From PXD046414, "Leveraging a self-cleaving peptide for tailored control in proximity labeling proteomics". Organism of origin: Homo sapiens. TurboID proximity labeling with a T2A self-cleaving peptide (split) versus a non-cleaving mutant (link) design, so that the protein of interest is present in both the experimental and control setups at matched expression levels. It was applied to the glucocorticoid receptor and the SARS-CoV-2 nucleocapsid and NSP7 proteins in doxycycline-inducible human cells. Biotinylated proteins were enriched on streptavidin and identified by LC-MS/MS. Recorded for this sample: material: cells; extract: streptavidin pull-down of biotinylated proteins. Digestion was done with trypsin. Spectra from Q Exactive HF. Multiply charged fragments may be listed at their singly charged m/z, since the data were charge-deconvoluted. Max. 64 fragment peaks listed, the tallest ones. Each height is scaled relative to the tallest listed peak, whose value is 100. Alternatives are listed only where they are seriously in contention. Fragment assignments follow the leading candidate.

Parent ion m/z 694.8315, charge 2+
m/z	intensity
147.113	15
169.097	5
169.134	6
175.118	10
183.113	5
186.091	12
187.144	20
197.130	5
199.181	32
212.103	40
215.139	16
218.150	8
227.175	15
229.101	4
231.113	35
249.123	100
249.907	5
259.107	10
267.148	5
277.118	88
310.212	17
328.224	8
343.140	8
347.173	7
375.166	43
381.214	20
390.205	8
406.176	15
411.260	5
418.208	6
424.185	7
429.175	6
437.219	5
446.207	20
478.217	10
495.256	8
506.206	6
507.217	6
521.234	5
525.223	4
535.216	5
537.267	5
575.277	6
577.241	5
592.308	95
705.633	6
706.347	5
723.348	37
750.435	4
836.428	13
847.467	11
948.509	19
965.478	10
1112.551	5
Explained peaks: {"147.113": "y1 +K", "218.150": "y2 +A", "381.214": "y3 +Y", "495.256": "y4 +N", "592.308": "y5 +P", "723.348": "y6 +M", "836.428": "y7 +I", "965.478": "y8 +E", "1112.551": "y9 +F", "277.118": "b2 +EF", "424.185": "b3 +F", "575.277": "y5-17", "259.107": "b2-18", "406.176": "b3-18", "535.216": "b4-18", "249.123": "a2", "212.103": "int(PN)", "229.101": "int(MP)", "343.140": "int(MPN)", "375.166": "int(PNY)", "390.205": "int(FEI)", "506.206": "int(MPNY)", "537.267": "int(FFEI)"}
Likeliest peptide: EFFEIMPNYAK
Match confidence: firm, 99%
Modifications: none | Molecular formula: C66H93N13O18S | Explained intensity: 63% | Bonds covered: 9 of 10 | Source protein: Propionyl-CoA carboxylase beta chain, mitochondrial (PCCB, P05166) | Protein's organism: Homo sapiens